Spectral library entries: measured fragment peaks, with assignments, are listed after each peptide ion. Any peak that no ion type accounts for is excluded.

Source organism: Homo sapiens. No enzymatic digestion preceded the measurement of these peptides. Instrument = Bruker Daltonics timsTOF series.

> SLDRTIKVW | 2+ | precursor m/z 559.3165
304.161 44 y2
444.253 23 a4
472.245 20 b4
528.299 29 y4-17
545.304 23 a5
556.271 20 b5-17
573.289 40 b5
658.381 148 a6
668.357 33 b6-18
686.380 341 b6
796.433 29 b7-18
802.463 37 y6
814.471 676 b7
885.541 147 a8
895.514 155 b8-18
900.486 57 y7-17
913.543 656 b8
917.502 77 y7
1117.627 999 parent
Confidence in the match: 99%

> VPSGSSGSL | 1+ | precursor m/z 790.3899
329.138 78 PSGS internal
416.169 34 PSGSS internal
428.208 117 b5
473.189 44 PSGSSG internal
497.230 183 b6-18
507.235 46 y6
515.237 78 b6
544.269 56 a7
554.252 43 b7-18
572.259 138 b7
576.253 25 y7-18
594.264 58 y7
631.292 48 a8
641.280 153 b8-18
659.291 173 b8
673.312 162 y8-18
691.321 999 y8
772.381 162 parent-18
773.375 67 parent-18 13C
Confidence in the match: 99%

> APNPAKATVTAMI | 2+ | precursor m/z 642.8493
451.228 132 b5
476.267 210 b10^2
751.398 65 b8
822.468 59 a9
834.452 61 y8
850.475 177 b9
923.524 63 a10
933.507 223 b10-18
951.519 302 b10
994.558 61 a11
1002.556 148 y10
1004.541 403 b11-18
1022.560 999 b11
1116.593 132 y11
1153.598 193 b12
1284.679 712 parent
Confidence in the match: 99%

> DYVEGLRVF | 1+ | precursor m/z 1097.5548
507.209 78 b4
564.227 111 b5
591.357 532 y5
677.317 132 b6
805.423 75 a7
816.375 82 b7-17
833.408 207 b7
904.483 89 a8
932.470 182 b8
982.529 999 y8
1079.548 61 parent-18
1080.539 254 parent-17
Confidence in the match: 99%